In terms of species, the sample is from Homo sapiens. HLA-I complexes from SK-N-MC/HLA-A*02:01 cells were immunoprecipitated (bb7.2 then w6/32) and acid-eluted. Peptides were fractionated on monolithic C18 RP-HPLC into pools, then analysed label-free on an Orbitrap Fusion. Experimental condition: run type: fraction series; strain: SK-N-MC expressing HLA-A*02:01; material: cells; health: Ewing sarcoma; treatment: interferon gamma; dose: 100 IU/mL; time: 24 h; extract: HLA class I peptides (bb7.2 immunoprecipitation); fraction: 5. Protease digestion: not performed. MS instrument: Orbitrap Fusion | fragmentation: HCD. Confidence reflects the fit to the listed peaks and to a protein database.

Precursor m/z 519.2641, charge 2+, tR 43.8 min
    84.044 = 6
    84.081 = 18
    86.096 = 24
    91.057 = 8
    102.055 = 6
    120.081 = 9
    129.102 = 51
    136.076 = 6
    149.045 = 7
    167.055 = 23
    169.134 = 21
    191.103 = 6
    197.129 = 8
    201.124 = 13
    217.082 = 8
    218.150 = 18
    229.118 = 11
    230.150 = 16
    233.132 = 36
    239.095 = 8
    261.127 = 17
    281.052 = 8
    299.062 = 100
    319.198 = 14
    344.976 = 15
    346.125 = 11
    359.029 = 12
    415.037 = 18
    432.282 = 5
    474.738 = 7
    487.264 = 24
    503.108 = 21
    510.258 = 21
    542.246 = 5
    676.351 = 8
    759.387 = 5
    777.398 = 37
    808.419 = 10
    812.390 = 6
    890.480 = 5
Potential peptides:
1. M[Oxidation]LTDEITKA (confident)
Modified residues: oxidation on M1
Error: +2.5 ppm
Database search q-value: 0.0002
From protein: Focadhesin (FOCAD, Q5VW36)
Residues: 940-948
Protein's organism: Homo sapiens
Measured neutral mass: 1036.514 Da
Order taken from the database: D4-E5
Assignments:
immonium E-18: 84.044
immonium K-17: 84.081
immonium L/I: 86.096
immonium E: 102.055
b2-64: 197.129
y2-17: 201.124
y2: 218.150
a2: 233.132
b2: 261.127
y3: 319.198
internal TDE: 346.125
y4: 432.282
b8^2: 474.738
p-64^2: 487.264
p-18^2: 510.258
b5-64: 542.246
y6: 676.351
y7-18: 759.387
y7: 777.398
y8: 890.480